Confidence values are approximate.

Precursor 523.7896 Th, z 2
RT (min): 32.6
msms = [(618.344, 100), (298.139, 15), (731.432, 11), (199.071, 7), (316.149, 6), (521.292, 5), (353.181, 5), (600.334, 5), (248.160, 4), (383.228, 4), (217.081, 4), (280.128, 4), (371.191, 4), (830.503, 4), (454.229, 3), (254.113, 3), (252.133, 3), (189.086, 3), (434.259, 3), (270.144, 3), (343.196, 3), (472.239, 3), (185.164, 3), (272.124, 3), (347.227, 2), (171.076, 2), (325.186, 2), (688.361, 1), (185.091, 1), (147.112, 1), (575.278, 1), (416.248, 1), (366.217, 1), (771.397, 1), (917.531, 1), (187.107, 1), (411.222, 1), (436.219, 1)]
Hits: {"ESVIPSSVTK": "99%"}
Modifications: none | Calculated monoisotopic mass: 1045.5655 Da | Mass error: -0.9 ppm | Intensity explained: 84% | Backbone bonds with an ion: 9 of 9 | Protein: Transketolase (tkt, P66962) | Protein positions: 598-607 | Taxon: Staphylococcus aureus | Precursor neutral mass: 1045.565 Da
Explained peaks: y1 at 147.112 | y2 at 248.160 | y3 at 347.227 | y4 at 434.259 | y5 at 521.292 | y6 at 618.344 | y7 at 731.432 | y7^2+ at 366.217 | y8 at 830.503 | y9 at 917.531 | b2 at 217.081 | b3 at 316.149 | y4-H2O at 416.248 | y6-H2O at 600.334 | b2-H2O at 199.071 | b3-H2O at 298.139 | b4-H2O at 411.222 | a2 at 189.086 | int. PS at 185.091 | int. SV at 187.107 | int. PSS-H2O at 254.113 | int. PSS at 272.124 | int. PSSV at 371.191 | int. PSSVT at 472.239

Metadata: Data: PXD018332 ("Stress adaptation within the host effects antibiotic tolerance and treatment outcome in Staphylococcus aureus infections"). The specimen is from Staphylococcus aureus. The digest was prepared with trypsin. The mass spectrometer used for acquisition was Q Exactive.